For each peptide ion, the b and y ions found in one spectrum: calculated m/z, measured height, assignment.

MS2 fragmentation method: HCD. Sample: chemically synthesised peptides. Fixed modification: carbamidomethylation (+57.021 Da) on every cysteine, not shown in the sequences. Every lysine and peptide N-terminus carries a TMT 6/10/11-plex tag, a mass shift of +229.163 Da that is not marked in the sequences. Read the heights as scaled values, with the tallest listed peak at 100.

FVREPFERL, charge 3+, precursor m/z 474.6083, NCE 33
132.102	10	y1
288.203	32	y2
316.708	89	b3 2+
331.187	45	y5 2+
377.239	44	b1
381.229	91	b4 2+
417.246	25	y3
429.755	14	b5 2+
473.759	4	y7 2+
476.307	46	b2
503.290	39	b6 2+
523.293	10	y8 2+
564.314	32	y4
567.811	77	b7 2+
661.367	100	y5
790.409	15	y6

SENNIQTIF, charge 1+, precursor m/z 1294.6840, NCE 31
317.202	8	b1
446.245	17	b2
560.288	22	b3
674.331	100	b4
787.415	70	b5
915.473	81	b6
1016.521	60	b7
1129.605	27	b8

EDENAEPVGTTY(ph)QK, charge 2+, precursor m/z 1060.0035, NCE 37
359.213	25	b1
376.276	46	y1
474.240	71	b2
504.334	22	y2
601.805	1	y8 2+
603.282	26	b3
717.325	43	b4
747.364	14	y3
788.362	46	b5
848.412	14	y4
917.405	100	b6
949.459	7	y5
1006.481	29	y6
1014.458	13	b7
1105.549	5	y7
1113.526	17	b8
1170.548	5	b9
1202.602	43	y8
1271.595	3	b10
1331.645	1	y9
1372.643	2	b11
1402.682	2	y10
1516.725	2	y11
1760.794	1	y13

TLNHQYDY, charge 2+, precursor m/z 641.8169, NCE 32
182.081	11	y1
297.108	9	y2
331.218	4	b1
348.206	38	b4 2+
412.235	100	b5 2+
444.302	9	b2
493.766	20	b6 2+
551.280	54	b7 2+
558.345	76	b3
695.404	75	b4
823.462	13	b5

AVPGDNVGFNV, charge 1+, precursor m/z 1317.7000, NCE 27
301.207	16	b1
400.276	79	b2
497.328	2	b3
554.350	4	b4
649.330	1	y6
669.377	68	b5
783.420	16	b6
882.488	33	b7
918.432	100	y9
939.510	11	b8
1017.500	15	y10
1086.578	19	b9
1200.621	15	b10

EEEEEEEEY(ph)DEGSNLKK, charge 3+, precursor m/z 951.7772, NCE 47
359.213	100	b1
367.270	4	y2 2+
376.276	79	y1
423.812	7	y3 2+
480.834	4	y4 2+
488.255	83	b2
524.350	4	y5 2+
552.861	8	y6 2+
617.298	74	b3
733.534	16	y2
746.341	79	b4
846.618	5	y3
875.383	58	b5
960.661	4	y4
1004.426	39	b6
1047.693	4	y5
1104.714	3	y6
1133.468	21	b7
1233.757	4	y7
1262.511	11	b8

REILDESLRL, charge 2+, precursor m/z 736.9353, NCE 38
288.203	9	y2
386.271	25	b1
401.287	6	y3
428.758	28	b5 2+
488.319	26	y4
493.279	14	b6 2+
515.314	6	b2
536.795	19	b7 2+
593.337	12	b8 2+
617.362	88	y5
671.388	63	b9 2+
741.482	8	b4
845.473	9	y7
856.509	100	b5
958.557	10	y8
985.552	11	b6
1072.584	8	b7
1087.599	16	y9

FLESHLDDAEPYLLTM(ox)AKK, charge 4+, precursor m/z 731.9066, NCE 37
367.270	2	y2 2+
376.276	14	y1
377.239	5	b1
402.789	6	y3 2+
422.232	62	b5 2+
476.307	4	y4 2+
478.774	14	b6 2+
490.323	7	b2
513.651	2	y9 3+
526.831	13	y5 2+
536.287	41	b7 2+
583.373	16	y6 2+
593.801	100	b8 2+
619.365	30	b3
629.319	40	b9 2+
639.915	12	y7 2+
693.841	35	b10 2+
706.397	55	b4
721.446	9	y8 2+
733.534	4	y2
742.367	8	b11 2+
769.973	44	y9 2+
804.571	6	y3
823.899	2	b12 2+
834.494	5	y10 2+
843.456	14	b5
870.013	4	y11 2+
927.526	3	y12 2+
951.606	1	y4
956.540	2	b6
985.039	4	y13 2+
1041.582	1	y14 2+
1052.654	3	y5
1071.567	2	b7
1165.738	1	y6
1186.594	2	b8
1257.631	1	b9
1386.674	4	b10

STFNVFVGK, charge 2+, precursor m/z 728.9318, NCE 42
317.202	63	b1
376.276	37	y1
418.250	56	b2
433.297	100	y2
532.366	50	y3
565.318	41	b3
778.430	54	b5
892.545	10	y6
925.498	35	b6
1024.567	9	b7
1039.614	5	y7
1081.588	3	b8
1140.661	3	y8